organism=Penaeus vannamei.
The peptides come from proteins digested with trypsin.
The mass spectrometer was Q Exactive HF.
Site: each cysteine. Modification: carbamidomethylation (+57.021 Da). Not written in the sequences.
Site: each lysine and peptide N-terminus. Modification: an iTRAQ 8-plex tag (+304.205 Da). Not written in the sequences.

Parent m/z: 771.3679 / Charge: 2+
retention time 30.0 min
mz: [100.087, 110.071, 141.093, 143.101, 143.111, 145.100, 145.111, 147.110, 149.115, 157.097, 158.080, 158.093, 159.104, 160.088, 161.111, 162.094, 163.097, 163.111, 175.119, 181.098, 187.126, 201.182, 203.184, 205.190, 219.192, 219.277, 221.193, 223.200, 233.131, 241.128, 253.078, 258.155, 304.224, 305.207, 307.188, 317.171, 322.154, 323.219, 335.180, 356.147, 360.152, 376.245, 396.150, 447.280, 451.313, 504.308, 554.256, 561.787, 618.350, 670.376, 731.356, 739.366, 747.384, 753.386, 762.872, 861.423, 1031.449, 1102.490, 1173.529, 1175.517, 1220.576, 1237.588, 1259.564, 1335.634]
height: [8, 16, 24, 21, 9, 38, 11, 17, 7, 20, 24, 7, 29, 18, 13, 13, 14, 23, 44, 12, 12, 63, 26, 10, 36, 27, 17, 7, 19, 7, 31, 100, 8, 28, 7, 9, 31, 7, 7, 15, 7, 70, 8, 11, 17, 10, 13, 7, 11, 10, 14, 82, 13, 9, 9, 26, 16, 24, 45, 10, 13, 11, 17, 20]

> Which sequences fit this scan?
AAGNENPFDM(+15.99)R
Confidence in the match: 0.99
Could also be: nothing close

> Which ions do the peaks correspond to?
158.09  y1-NH3+
175.12  y1+
258.16  y2-CH4SO+
322.15  y2+
376.25  b1+
447.28  b2+
504.31  b3+
618.35  b4+
739.37  parent-CH4SO++
747.38  b5+
861.42  b6+
1031.45  y9-CH4SO+
1102.49  y10-CH4SO+
1220.58  b9+

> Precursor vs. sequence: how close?
Taking 771.3696 as the calculated m/z, the error equals -2.2 ppm.

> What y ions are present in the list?
y1 and y2.

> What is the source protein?
Mitochondrial cytochrome c oxidase subunit Vb (C7M84_001094, A0A423TUQ6), residues 83 to 93 (not unique: other genes encoding it, 2).

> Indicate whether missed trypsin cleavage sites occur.
Missed cleavages: none.